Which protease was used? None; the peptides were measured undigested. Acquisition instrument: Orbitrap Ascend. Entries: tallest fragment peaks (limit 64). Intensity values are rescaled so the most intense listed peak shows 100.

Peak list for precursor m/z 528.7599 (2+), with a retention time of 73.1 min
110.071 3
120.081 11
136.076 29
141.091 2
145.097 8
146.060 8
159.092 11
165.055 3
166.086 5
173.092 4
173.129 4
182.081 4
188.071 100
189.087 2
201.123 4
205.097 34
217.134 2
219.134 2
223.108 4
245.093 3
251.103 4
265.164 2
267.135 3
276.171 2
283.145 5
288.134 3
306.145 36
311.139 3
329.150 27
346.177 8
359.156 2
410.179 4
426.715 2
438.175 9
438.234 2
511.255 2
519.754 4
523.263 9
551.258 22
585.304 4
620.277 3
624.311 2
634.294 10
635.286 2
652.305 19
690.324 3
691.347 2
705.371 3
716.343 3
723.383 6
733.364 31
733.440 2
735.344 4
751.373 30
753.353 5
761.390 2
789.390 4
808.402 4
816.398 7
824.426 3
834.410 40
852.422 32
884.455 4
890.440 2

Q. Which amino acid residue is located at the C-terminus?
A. W, that is, tryptophan.

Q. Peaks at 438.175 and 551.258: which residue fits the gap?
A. With a residue mass of 113.084, leucine or isoleucine (L/I) matches the gap of 113.083.

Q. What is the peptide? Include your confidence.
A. {"GENHLTVTW": "99%"}

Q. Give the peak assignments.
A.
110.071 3 imm(H)
120.081 11 ?
136.076 29 ?
141.091 2 ?
145.097 8 ?
146.060 8 ?
159.092 11 imm(W)
165.055 3 ?
166.086 5 ?
173.092 4 ?
173.129 4 int(TV-28)
182.081 4 ?
188.071 100 ?
189.087 2 ?
201.123 4 int(TV)
205.097 34 y1
217.134 2 ?
219.134 2 ?
223.108 4 ?
245.093 3 ?
251.103 4 ?
265.164 2 ?
267.135 3 ?
276.171 2 ?
283.145 5 ?
288.134 3 y2-18
306.145 36 y2
311.139 3 ?
329.150 27 ?
346.177 8 ?
359.156 2 ?
410.179 4 a4
426.715 2 b8(2+)
438.175 9 b4
438.234 2 ?
511.255 2 ?
519.754 4 precursor-18(2+)
523.263 9 a5
551.258 22 b5
585.304 4 ?
620.277 3 ?
624.311 2 a6
634.294 10 b6-18
635.286 2 ?
652.305 19 b6
690.324 3 ?
691.347 2 ?
705.371 3 ?
716.343 3 ?
723.383 6 a7
733.364 31 b7-18
733.440 2 ?
735.344 4 ?
751.373 30 b7
753.353 5 ?
761.390 2 ?
789.390 4 ?
808.402 4 ?
816.398 7 ?
824.426 3 a8
834.410 40 b8-18
852.422 32 b8
884.455 4 ?
890.440 2 ?

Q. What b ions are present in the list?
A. b4, b5, b6, b7 and b8.

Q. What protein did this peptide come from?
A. Transcription elongation factor SPT6 (SUPT6H, Q7KZ85), residues 1363 to 1371.

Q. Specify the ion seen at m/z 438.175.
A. m/z 438.175 = b4; the first 4 residues (GENH), charge 1+.